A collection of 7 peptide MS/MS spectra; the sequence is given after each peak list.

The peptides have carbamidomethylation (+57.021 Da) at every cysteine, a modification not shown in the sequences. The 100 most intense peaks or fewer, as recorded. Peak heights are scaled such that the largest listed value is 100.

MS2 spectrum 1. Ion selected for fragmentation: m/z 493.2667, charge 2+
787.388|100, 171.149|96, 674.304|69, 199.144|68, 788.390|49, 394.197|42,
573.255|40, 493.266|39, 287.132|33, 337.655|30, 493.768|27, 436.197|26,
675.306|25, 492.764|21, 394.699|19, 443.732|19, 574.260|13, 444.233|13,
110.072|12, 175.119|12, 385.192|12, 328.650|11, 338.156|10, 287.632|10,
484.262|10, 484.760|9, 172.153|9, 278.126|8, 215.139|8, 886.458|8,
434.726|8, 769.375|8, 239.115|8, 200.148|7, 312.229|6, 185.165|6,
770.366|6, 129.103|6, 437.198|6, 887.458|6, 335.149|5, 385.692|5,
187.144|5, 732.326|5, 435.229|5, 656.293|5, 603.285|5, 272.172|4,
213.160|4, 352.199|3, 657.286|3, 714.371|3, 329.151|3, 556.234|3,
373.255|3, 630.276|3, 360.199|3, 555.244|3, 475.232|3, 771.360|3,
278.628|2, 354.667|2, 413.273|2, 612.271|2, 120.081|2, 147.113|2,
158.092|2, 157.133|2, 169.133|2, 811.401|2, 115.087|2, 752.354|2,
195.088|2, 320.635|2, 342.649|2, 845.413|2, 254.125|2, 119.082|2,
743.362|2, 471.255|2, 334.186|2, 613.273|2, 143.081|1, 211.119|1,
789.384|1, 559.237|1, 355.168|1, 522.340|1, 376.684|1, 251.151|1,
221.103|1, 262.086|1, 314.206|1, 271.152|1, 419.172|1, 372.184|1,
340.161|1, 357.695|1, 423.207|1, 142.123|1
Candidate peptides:
1. VVLTHTCR 0.99
Monoisotopic mass: 984.5175 Da | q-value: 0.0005 | Protein: ferredoxin--NADP(+) reductase (C7S16_3351, A0AAW9D285) | Precursor neutral mass: 984.519 Da
Peak assignments:
110.072 → Imm-H
158.092 → y1-17
171.149 → a2
172.153 → a2+i
175.119 → y1
185.165 → int VL-28
187.144 → int LT-28
199.144 → b2
200.148 → b2+i
211.119 → int TH-28
213.160 → int VL
215.139 → int LT
221.103 → int TH-18
239.115 → int TH
262.086 → int TC
278.126 → y4-18^2
278.628 → y4-18^2+i
287.132 → y4^2
287.632 → y4^2+i
312.229 → b3
314.206 → int VLT
328.650 → y5-18^2
329.151 → y5-18^2+i
334.186 → int LTH-18
335.149 → y2
337.655 → y5^2
338.156 → y5^2+i
340.161 → int THT
352.199 → int LTH
385.192 → y6-18^2
385.692 → y6-18^2+i
394.197 → y6^2
394.699 → y6^2+i
413.273 → b4
419.172 → y3-17
434.726 → y7-18^2
435.229 → y7-18^2+i
436.197 → y3
437.198 → y3+i
443.732 → y7^2
444.233 → y7^2+i
484.262 → parent-18^2
484.760 → parent-18^2+i
493.266 → parent^2
493.768 → parent^2+i
555.244 → y4-18
556.234 → y4-17
573.255 → y4
574.260 → y4+i
656.293 → y5-18
674.304 → y5
675.306 → y5+i
769.375 → y6-18
770.366 → y6-17
787.388 → y6
788.390 → y6+i
886.458 → y7
887.458 → y7+i

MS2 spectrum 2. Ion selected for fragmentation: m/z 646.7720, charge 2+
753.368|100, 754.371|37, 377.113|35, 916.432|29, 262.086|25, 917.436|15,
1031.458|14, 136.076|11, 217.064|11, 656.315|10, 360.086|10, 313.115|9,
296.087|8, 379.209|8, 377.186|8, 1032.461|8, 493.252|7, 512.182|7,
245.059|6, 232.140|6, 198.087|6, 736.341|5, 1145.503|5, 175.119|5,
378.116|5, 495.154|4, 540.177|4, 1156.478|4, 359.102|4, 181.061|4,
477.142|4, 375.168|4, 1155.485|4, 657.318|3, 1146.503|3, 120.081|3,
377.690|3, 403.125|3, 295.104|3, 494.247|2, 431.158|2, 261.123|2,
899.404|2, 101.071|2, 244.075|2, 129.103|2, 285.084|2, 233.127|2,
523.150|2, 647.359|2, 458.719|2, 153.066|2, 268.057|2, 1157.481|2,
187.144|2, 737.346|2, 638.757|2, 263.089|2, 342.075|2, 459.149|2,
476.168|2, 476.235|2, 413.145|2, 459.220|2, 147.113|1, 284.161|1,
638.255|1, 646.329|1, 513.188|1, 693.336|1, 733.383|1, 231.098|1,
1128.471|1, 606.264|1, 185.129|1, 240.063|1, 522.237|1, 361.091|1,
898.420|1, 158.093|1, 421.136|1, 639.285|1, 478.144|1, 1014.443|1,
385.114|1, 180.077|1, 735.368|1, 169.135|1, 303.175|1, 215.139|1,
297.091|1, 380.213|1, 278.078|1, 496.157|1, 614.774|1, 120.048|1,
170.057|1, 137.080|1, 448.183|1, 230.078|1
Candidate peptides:
1. M(ox)NDYPYNFGR 0.99
Monoisotopic mass: 1291.5292 Da | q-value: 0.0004 | Protein: Inhibitor of apoptosis-promoting Bax1 family protein (C7S16_0925, A0AAW9D6K9) | Precursor neutral mass: 1291.529 Da
Peak assignments:
120.048 → a1
120.081 → Imm-F
136.076 → Imm-Y
137.080 → Imm-Y+i
158.093 → y1-17
175.119 → y1
198.087 → b2-64
230.078 → int ND
232.140 → y2
233.127 → int YP-28
244.075 → b2-18
245.059 → b2-17
261.123 → int YP
262.086 → b2
263.089 → b2+i
313.115 → b3-64
359.102 → b3-18
360.086 → b3-17
361.091 → b3-17+i
375.168 → int PYN
377.113 → b3
377.186 → y6^2
377.690 → y6^2+i
378.116 → b3+i
379.209 → y3
380.213 → y3+i
458.719 → y7^2
459.220 → y7^2+i
493.252 → y4
512.182 → a4
513.188 → a4+i
522.237 → int PYNF
523.150 → b4-17
540.177 → b4
614.774 → parent-64^2
638.255 → parent-17^2
638.757 → parent-17^2+i
639.285 → y5-17
656.315 → y5
657.318 → y5+i
736.341 → y6-17
737.346 → y6-17+i
753.368 → y6
754.371 → y6+i
899.404 → y7-17
916.432 → y7
917.436 → y7+i
1031.458 → y8
1032.461 → y8+i
1128.471 → y9-17
1145.503 → y9
1146.503 → y9+i

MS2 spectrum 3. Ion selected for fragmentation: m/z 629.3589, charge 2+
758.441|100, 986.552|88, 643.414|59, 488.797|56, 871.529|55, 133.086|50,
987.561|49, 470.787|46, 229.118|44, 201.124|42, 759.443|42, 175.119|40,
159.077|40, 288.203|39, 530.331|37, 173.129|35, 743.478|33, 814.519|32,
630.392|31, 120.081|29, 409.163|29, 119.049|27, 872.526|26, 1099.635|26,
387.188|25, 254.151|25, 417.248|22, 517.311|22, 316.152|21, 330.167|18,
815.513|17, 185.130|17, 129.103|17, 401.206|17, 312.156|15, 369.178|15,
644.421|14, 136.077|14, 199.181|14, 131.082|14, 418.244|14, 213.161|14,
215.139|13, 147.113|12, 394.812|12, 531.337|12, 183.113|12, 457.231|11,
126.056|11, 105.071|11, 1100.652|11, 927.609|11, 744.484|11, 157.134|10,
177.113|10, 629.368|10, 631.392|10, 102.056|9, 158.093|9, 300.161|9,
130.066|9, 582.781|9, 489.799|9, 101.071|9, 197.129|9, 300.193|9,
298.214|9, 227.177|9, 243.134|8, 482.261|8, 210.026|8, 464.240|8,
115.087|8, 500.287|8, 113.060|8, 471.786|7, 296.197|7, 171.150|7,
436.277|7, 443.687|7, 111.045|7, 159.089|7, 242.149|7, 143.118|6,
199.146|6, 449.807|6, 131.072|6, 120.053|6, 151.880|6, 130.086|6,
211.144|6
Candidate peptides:
1. ASLDLDLIEIR 0.99
Monoisotopic mass: 1256.6976 Da | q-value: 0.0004 | Protein: Inositol-1-monophosphatase (C7S16_1284, A0AAW9D278) | Precursor neutral mass: 1256.703 Da
Peak assignments:
102.056 → Imm-E
131.082 → a2
158.093 → y1-17
159.077 → b2
175.119 → y1
254.151 → b3-18
288.203 → y2
316.152 → int SLD
369.178 → b4-18
387.188 → b4
417.248 → y3
457.231 → int LDLD
482.261 → b5-18
530.331 → y4
531.337 → y4+i
643.414 → y5
644.421 → y5+i
758.441 → y6
759.443 → y6+i
871.529 → y7
872.526 → y7+i
986.552 → y8
987.561 → y8+i
1099.635 → y9

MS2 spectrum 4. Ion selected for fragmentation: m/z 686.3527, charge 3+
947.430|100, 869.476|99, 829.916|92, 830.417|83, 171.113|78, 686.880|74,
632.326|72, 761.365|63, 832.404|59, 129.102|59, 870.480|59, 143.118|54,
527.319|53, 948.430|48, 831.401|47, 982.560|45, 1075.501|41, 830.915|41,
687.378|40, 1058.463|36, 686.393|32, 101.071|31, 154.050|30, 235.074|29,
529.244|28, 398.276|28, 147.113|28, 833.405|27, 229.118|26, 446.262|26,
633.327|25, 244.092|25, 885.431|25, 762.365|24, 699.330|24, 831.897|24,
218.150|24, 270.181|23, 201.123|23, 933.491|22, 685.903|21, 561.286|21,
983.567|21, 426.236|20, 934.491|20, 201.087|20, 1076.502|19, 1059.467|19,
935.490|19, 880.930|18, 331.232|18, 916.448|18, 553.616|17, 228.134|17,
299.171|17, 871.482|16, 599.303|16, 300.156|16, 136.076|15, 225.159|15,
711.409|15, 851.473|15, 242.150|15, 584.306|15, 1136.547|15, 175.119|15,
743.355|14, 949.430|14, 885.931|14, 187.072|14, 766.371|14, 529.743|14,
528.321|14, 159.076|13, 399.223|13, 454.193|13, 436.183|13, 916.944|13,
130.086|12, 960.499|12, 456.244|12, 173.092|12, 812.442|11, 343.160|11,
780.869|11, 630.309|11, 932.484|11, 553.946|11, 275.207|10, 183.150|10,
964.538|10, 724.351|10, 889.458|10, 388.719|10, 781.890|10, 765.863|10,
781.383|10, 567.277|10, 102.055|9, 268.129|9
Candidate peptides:
1. VAVEPSTGLQDAEADDLAKK 0.99
Monoisotopic mass: 2056.0324 Da | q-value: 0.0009 | Protein: Succinate--CoA ligase [ADP-forming] subunit beta (sucC, Q2T0U7) | Precursor neutral mass: 2056.036 Da
Peak assignments:
101.071 → Imm-Q
102.055 → Imm-E
129.102 → y1-18
130.086 → y1-17
143.118 → a2
147.113 → y1
171.113 → b2
270.181 → b3
275.207 → y2
399.223 → b4
781.383 → y15^2
781.890 → y15^2+i
829.916 → y16^2
830.417 → y16^2+i
830.915 → y16^2+2i
885.431 → y17-18^2
885.931 → y17-18^2+i
889.458 → y8
960.499 → y9

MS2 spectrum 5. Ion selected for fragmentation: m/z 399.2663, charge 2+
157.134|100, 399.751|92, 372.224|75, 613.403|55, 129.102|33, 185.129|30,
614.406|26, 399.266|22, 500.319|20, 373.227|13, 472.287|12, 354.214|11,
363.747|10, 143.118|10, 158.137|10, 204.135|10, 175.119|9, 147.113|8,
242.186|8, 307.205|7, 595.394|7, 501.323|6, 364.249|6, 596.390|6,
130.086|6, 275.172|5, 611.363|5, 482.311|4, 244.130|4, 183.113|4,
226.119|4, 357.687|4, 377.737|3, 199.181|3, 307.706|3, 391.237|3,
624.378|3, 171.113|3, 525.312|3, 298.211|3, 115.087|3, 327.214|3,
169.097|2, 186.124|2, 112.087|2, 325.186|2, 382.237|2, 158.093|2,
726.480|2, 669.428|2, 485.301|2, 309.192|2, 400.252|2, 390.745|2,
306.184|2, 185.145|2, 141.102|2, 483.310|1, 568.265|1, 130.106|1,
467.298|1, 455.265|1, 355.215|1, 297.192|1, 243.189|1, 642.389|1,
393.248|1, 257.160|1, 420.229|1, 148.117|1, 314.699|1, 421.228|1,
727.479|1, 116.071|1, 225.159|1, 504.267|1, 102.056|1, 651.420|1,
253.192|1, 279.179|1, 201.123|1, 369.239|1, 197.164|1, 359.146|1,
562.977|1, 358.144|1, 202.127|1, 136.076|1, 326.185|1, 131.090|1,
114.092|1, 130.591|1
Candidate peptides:
1. AILKPAGK 0.99
Monoisotopic mass: 796.5171 Da | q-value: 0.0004 | Protein: OmpA family protein (C7S16_1638, A0AAW9CX88) | Precursor neutral mass: 796.518 Da
Peak assignments:
129.102 → y1-18
130.086 → y1-17
130.106 → y1-18+i
131.090 → y1-17+i
141.102 → int PA-28
147.113 → y1
148.117 → y1+i
157.134 → a2
158.137 → a2+i
169.097 → int PA
185.129 → b2
186.124 → y2-18
204.135 → y2
226.119 → int PAG
242.186 → int LK
243.189 → int LK+i
257.160 → y3-18
275.172 → y3
297.192 → int KPA
298.211 → b3
307.205 → y6^2
307.706 → y6^2+i
354.214 → y4-18
355.215 → y4-18+i
363.747 → y7^2
364.249 → y7^2+i
372.224 → y4
373.227 → y4+i
399.266 → parent^2
500.319 → y5
501.323 → y5+i
613.403 → y6
614.406 → y6+i
651.420 → b7
726.480 → y7
727.479 → y7+i

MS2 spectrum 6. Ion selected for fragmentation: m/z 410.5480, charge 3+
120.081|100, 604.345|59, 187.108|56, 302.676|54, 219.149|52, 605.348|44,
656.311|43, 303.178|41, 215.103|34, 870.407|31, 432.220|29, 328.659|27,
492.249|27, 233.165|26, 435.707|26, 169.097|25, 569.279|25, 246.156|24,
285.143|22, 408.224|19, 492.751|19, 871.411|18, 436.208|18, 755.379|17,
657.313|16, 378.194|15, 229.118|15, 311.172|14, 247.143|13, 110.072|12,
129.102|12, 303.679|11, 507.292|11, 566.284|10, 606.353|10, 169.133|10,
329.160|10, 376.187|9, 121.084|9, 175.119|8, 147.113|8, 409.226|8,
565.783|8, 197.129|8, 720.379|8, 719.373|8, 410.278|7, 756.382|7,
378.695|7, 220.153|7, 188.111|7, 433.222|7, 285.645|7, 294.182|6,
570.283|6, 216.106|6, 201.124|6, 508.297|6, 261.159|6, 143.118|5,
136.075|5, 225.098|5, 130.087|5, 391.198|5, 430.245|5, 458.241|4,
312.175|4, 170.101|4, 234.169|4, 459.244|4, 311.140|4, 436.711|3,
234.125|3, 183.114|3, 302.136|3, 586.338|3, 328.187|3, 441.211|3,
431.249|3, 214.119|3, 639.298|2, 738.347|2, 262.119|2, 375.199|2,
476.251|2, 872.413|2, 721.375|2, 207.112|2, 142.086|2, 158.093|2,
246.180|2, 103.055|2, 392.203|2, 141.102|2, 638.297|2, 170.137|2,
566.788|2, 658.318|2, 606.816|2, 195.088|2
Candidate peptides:
1. VFIDVSHGEAR 0.99
Monoisotopic mass: 1228.6200 Da | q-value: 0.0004 | Protein: Zinc-finger domain protein (C7S16_2793, A0AAW9D0X5) | Precursor neutral mass: 1228.622 Da
Peak assignments:
110.072 → Imm-H
120.081 → Imm-F
121.084 → Imm-F+i
158.093 → y1-17
169.097 → int VS-18
170.101 → int VS-18+i
175.119 → y1
187.108 → int VS
188.111 → int VS+i
195.088 → int HG
201.124 → int ID-28
215.103 → int DV
216.106 → int DV+i
219.149 → a2
220.153 → a2+i
225.098 → int SH
229.118 → int ID
233.165 → int FI-28
234.169 → int FI-28+i
246.156 → y2
247.143 → b2
261.159 → int FI
285.143 → y5^2
285.645 → y5^2+i
302.136 → int DVS
328.187 → int IDV
328.659 → y6^2
329.160 → y6^2+i
375.199 → y3
376.187 → int FID
378.194 → y7^2
378.695 → y7^2+i
432.220 → y4
433.222 → y4+i
435.707 → y8^2
436.208 → y8^2+i
436.711 → y8^2+2i
492.249 → y9^2
492.751 → y9^2+i
565.783 → y10^2
566.284 → y10^2+i
566.788 → y10^2+2i
569.279 → y5
570.283 → y5+i
638.297 → y6-18
656.311 → y6
657.313 → y6+i
658.318 → y6+2i
738.347 → y7-17
755.379 → y7
756.382 → y7+i
870.407 → y8
871.411 → y8+i
872.413 → y8+2i

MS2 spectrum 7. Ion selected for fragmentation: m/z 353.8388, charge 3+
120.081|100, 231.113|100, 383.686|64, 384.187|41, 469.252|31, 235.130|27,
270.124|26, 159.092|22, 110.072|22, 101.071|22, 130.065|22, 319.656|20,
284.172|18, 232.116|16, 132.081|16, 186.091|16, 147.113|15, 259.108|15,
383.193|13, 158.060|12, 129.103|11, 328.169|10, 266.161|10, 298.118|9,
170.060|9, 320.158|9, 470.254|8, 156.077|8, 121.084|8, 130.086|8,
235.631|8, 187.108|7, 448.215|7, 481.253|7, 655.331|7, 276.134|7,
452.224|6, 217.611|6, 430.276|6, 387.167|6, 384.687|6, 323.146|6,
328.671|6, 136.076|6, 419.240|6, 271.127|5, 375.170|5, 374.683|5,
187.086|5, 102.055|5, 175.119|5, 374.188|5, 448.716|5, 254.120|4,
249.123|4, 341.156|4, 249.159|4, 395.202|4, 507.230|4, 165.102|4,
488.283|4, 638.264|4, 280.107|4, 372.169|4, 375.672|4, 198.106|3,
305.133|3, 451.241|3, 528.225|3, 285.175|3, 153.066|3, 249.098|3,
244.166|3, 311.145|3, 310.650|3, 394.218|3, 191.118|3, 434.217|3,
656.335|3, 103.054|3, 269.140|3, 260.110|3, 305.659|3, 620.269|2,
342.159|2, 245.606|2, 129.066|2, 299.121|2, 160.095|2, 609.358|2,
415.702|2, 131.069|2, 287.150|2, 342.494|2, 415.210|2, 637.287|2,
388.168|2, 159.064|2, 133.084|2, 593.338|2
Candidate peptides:
1. EFQWGQHK 0.99
Monoisotopic mass: 1058.4934 Da | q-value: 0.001 | Protein: Polyribonucleotide nucleotidyltransferase (pnp, Q2SZN9) | Precursor neutral mass: 1058.495 Da
Peak assignments:
101.071 → Imm-Q
102.055 → a1
110.072 → Imm-H
120.081 → Imm-F
121.084 → Imm-F+i
129.103 → y1-18
130.086 → y1-17
147.113 → y1
159.092 → Imm-W
160.095 → Imm-W+i
198.106 → y3-17^2
235.130 → y4^2
235.631 → y4^2+i
249.123 → a2
259.108 → b2-18
260.110 → b2-18+i
266.161 → y2-18
276.134 → int FQ
284.172 → y2
285.175 → y2+i
319.656 → y5-17^2
320.158 → y5-17^2+i
323.146 → int GQH
328.169 → y5^2
328.671 → y5^2+i
372.169 → int QWG
383.686 → y6-17^2
384.187 → y6-17^2+i
384.687 → y6-17^2+2i
387.167 → b3-18
388.168 → b3-18+i
394.218 → y3-18
395.202 → y3-17
451.241 → y4-18
452.224 → y4-17
469.252 → y4
470.254 → y4+i
655.331 → y5
656.335 → y5+i

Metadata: Species listed for the study: Homo sapiens and Burkholderia thailandensis. Click reaction with biotin-alkyne and streptavidin enrichment; short SDS-PAGE lane cut into 10 bands, in-gel trypsin digestion; nanoLC C18 coupled to Q Exactive, data-dependent top-15, label-free spectral counting. Enzymatic digestion was performed using trypsin. The peptides were measured on Q Exactive.